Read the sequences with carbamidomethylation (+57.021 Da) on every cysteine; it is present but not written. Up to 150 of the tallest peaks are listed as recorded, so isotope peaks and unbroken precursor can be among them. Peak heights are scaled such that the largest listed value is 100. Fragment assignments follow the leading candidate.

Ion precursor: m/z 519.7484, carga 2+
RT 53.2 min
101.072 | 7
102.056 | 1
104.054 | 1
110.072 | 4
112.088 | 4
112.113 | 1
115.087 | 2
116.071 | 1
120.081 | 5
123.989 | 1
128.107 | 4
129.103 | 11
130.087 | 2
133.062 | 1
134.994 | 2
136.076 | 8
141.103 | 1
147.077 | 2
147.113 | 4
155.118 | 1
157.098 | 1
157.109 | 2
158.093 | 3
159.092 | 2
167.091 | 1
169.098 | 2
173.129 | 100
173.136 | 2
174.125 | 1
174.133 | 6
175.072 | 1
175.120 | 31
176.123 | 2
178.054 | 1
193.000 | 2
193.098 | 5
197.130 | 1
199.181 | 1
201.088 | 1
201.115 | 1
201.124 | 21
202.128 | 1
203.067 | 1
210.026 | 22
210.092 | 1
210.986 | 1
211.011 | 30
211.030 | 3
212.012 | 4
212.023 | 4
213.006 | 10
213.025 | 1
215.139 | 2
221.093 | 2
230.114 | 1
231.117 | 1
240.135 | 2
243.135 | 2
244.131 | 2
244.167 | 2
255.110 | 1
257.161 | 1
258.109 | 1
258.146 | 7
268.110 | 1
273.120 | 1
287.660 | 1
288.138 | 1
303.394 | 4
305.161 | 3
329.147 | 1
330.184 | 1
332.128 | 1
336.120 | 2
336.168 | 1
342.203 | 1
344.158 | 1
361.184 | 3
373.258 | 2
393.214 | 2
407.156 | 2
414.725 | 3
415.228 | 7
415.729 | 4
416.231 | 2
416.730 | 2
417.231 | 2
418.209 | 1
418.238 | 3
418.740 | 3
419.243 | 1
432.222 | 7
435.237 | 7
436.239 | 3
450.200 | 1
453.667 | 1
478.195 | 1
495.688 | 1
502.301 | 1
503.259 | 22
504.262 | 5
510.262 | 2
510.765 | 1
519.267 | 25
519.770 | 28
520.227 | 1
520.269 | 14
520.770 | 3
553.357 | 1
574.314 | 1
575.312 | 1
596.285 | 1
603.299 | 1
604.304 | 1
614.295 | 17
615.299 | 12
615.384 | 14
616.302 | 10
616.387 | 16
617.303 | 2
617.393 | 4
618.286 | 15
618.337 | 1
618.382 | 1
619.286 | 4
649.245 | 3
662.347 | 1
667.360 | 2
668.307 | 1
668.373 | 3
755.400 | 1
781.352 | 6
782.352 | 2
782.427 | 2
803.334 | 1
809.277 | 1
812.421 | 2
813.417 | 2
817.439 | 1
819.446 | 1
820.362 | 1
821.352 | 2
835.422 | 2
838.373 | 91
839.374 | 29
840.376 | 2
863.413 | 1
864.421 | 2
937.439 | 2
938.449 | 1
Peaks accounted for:
175.120 y1 +R
361.184 y3 +AD
432.222 y4 +A
503.259 y5 +A
618.286 y6 +D
781.352 y7 +Y
838.373 y8 +G
937.439 y9 +V
201.124 b2 +TV
258.146 b3 +G
157.109 y1-H2O
158.093 y1-NH3
273.120 y2-NH3
344.158 y3-NH3
820.362 y8-H2O
821.352 y8-NH3
240.135 b3-H2O
173.129 a2
129.103 internal VG-CO
157.098 internal VG
193.098 internal GY-CO
221.093 internal GY
258.109 internal DAA
329.147 internal DAAA
336.120 internal GYD
407.156 internal GYDA
112.088 imm(R-NH3)
136.076 imm(Y)
174.133 a2 13C
176.123 y1 13C
202.128 b2 13C
504.262 y5 13C
619.286 y6 13C
782.352 y7 13C
839.374 y8 13C
840.376 y8 13C2
938.449 y9 13C
Proposed peptides:
  TVGYDAAADR - 99%
Modifications: none
Chemical formula: C43H67N13O17
Precursor error: +4.3 ppm
Intensity explained: 51%
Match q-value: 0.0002
Protein: Serpin, putative (Spn43Ab, Q9U5W8)
Residues: 20-29
Protein's organism: Drosophila melanogaster
Precursor neutral mass: 1037.482 Da
Order not shown by the fragments: A8-D9

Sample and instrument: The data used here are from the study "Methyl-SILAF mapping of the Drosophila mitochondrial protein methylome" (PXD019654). Material from Drosophila melanogaster was analysed. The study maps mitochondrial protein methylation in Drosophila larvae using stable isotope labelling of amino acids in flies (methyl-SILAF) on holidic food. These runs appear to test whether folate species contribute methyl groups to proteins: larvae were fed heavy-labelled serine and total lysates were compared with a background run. Proteins were digested with trypsin. The data were collected using HCD fragmentation.